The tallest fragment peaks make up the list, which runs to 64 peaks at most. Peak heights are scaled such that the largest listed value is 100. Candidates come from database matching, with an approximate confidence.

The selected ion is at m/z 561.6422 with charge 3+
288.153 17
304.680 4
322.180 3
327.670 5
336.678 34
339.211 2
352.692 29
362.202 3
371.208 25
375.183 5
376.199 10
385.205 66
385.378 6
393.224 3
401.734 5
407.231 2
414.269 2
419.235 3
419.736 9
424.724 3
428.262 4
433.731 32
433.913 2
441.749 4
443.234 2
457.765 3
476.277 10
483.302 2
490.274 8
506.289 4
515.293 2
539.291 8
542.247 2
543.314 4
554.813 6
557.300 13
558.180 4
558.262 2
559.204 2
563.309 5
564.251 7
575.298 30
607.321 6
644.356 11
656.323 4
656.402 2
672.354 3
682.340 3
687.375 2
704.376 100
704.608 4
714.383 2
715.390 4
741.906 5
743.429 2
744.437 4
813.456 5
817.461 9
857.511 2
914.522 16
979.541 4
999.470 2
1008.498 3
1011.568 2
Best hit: SLARM[Oxidation]PPPLPARVDF
Reliability: 99%
Mods: oxidation on M5; Chemical formula: C76H123N21O20S; Theoretical neutral mass: 1681.8974 Da; Precursor mass error: +4.4 ppm; Share of listed intensity explained: 76%; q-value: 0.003; Protein match: Glial fibrillary acidic protein (Cadr_000019499, A0A5N4D3W8); Order not shown by the fragments: S1-L2, A3-R4, A11-F15
Peak annotations: b5 2+ (288.153) | b6-H2O 2+ (327.670) | b6 2+ (336.678) | y6 2+ (352.692) | internal-RVD (371.208) | internal-ARM[Oxidation] (375.183) | b7-H2O 2+ (376.199) | b7 2+ (385.205) | b8-H2O 2+ (424.724) | b4 (428.262) | b8 2+ (433.731) | y8 2+ (457.765) | b9 2+ (490.274) | y9 2+ (506.289) | internal-PARVD (539.291) | y10 2+ (554.813) | b5 (575.298) | y5 (607.321) | a6 (644.356) | b6 (672.354) | y6 (704.376) | y13 2+ (741.906) | y7 (817.461) | y8 (914.522) | b9 (979.541) | y9 (1011.568)

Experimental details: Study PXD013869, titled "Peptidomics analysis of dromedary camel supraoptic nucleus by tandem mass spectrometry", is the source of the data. The sample was taken from Camelus dromedarius. Sample details: run type: fraction series; material: supraoptic nucleus; setting: summer; extract: aqueous 2,5-dihydroxybenzoic acid extract, C18 HPLC fraction. Take into account that no protease digestion was applied to these peptides. Instrument | impact HD.